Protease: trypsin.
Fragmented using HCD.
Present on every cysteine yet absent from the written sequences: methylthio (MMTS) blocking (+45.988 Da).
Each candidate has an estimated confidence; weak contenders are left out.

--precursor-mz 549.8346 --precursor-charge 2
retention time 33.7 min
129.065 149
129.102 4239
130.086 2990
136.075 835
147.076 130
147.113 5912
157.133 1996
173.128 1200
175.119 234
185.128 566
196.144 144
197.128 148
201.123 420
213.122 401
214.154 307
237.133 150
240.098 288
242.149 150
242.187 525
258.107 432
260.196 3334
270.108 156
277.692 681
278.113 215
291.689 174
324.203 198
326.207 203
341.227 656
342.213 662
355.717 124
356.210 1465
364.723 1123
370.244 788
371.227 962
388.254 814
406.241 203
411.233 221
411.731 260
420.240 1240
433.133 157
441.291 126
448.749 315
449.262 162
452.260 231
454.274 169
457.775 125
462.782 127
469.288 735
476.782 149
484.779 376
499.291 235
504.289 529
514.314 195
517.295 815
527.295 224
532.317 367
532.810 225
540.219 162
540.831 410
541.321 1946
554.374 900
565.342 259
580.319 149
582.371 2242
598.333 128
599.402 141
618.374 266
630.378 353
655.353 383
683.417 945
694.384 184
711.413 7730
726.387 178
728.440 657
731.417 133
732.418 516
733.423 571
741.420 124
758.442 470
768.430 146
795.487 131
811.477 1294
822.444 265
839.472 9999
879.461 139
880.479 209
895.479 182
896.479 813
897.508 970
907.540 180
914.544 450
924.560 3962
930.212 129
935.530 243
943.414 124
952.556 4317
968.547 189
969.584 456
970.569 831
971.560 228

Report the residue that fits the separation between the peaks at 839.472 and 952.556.
The residue mass of leucine or isoleucine (L/I) is 113.084, which matches the gap of 113.084.

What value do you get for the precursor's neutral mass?
1097.655 Da = 2 × (m/z − 1.00728).

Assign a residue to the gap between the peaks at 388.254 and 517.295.
Gap of 129.041 observed, consistent with residue mass 129.043 for glutamate (E).

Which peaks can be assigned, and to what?
y1-18 = 129.102, y1-17 = 130.086, y1 = 147.113, a2 = 157.133, b2 = 185.128, int(QI-28) = 214.154, int(EQ-18) = 240.098, int(QI) = 242.149, y2-18 = 242.187, int(EQ) = 258.107, y2 = 260.196, b5^2 = 291.689, b3-17 = 324.203, b3 = 341.227, b6^2 = 356.210, y3-18 = 370.244, y3-17 = 371.227, y3 = 388.254, b7-18^2 = 411.233, b7-17^2 = 411.731, b7^2 = 420.240, a4 = 441.291, y7-17^2 = 449.262, b4-17 = 452.260, y7^2 = 457.775, b4 = 469.288, b8^2 = 476.782, y4-18 = 499.291, y8^2 = 514.314, y4 = 517.295, int(RQIE) = 527.295, precursor-18^2 = 540.831, precursor-17^2 = 541.321, a5 = 554.374, b5-17 = 565.342, b5 = 582.371, y5 = 630.378, a6 = 683.417, b6-17 = 694.384, b6 = 711.413, y6 = 758.442, a7 = 811.477, b7-17 = 822.444, b7 = 839.472, y7-17 = 897.508, y7 = 914.544, a8 = 924.560, b8-17 = 935.530, b8 = 952.556

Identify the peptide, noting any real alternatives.
1. AIRQIEQLK (confidence 99%)

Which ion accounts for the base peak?
m/z 839.472 is labelled b7, which refers to the first 7 residues (AIRQIEQ), charge 1+.

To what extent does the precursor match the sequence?
Theoretical m/z = 549.8351, thus error = -1.0 ppm.